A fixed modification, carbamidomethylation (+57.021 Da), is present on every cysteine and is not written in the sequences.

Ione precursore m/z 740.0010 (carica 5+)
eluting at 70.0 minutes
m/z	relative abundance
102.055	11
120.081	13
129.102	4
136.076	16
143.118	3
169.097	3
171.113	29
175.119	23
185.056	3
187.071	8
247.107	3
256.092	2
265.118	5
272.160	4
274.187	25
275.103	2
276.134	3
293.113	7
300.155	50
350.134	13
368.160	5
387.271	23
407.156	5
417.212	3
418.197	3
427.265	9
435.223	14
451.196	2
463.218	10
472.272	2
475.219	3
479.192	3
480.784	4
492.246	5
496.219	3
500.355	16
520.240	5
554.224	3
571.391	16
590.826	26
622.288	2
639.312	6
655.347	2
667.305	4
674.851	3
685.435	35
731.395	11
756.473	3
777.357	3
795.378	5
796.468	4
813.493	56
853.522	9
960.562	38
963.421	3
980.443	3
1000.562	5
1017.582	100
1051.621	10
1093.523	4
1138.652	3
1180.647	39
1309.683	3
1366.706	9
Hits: {"DSAPAELVLSDGTLPAPELSAEPAILSPTPGALVQLR": "60%", "none of these": "40%"}
Assignments: imm E (102.055); y1 (175.119); b2-H2O (185.056); b3-H2O (256.092); y8^2+ (427.265); y7 (756.473); y8 (853.522); y10 (1051.621); y11 (1138.652)
Likely co-fragmented peptide: LGEYGFQNALIVR/2 at m/z 740.40, with b2 (171.113); y2 (274.187); b3 (300.155); y3 (387.271); b4 (463.218); y4 (500.355); b5 (520.240); y5 (571.391); b6 (667.305); y6 (685.435); y7 (813.493); y8 (960.562); b9 (980.443); y9 (1017.582); b10 (1093.523); y10 (1180.647); y11 (1309.683); y12 (1366.706)

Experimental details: The proteins had been digested by trypsin. What were the spectra measured on? Q Exactive HF-X.